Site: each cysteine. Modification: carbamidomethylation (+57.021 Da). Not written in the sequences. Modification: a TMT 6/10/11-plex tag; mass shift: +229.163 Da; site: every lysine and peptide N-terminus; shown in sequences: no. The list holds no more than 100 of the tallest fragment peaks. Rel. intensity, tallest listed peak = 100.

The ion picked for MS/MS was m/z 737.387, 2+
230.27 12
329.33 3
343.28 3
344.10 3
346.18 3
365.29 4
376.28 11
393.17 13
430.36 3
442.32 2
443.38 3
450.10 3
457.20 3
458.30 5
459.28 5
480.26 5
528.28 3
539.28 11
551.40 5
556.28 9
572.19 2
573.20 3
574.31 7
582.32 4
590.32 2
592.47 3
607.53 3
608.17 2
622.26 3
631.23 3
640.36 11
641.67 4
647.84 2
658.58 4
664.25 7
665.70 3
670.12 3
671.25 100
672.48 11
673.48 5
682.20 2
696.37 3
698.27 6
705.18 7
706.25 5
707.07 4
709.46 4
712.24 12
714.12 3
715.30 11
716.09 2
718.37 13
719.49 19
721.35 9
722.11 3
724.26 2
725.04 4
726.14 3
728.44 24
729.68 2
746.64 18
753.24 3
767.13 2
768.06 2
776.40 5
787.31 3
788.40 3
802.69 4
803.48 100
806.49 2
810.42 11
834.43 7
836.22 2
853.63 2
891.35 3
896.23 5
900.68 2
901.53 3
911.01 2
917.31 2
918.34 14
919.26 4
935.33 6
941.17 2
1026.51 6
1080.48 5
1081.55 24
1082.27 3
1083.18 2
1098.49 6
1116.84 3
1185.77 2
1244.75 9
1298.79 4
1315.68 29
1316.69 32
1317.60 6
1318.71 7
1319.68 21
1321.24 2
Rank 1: YYDYTYK [near certain]
PTMs: only the fixed ones; Calculated mass: 1472.7593 Da; Bonds covered: 6 of 6; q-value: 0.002; Protein: Tenascin (PAPYR_951, A0ABQ8UT77); Residues: 1787-1793; Taxon: Paratrimastix pyriformis; Specificity: one end was not made by the enzyme; Order not shown by the fragments: none
Peak annotations: 365.29: a1, 376.28: y1, 393.17: b1, 528.28: a2, 539.28: y2, 556.28: b2, 640.36: y3, 671.25: b3, 728.44: parent-H2O^2+, 803.48: y4, 834.43: b4, 917.31: b5-H2O, 918.34: y5 or b5-NH3, 935.33: b5, 1080.48: b6-H2O, 1081.55: y6, 1098.49: b6

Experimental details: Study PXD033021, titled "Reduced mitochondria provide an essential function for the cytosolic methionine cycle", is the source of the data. Taxonomy: Paratrimastix pyriformis. Sample details: material: cells; tmt channels: differential centrifugation subcellular fractions (LOPIT). Digestion: trypsin. Acquisition: CID on Orbitrap Fusion. Fragment m/z values are accurate only to about 0.5.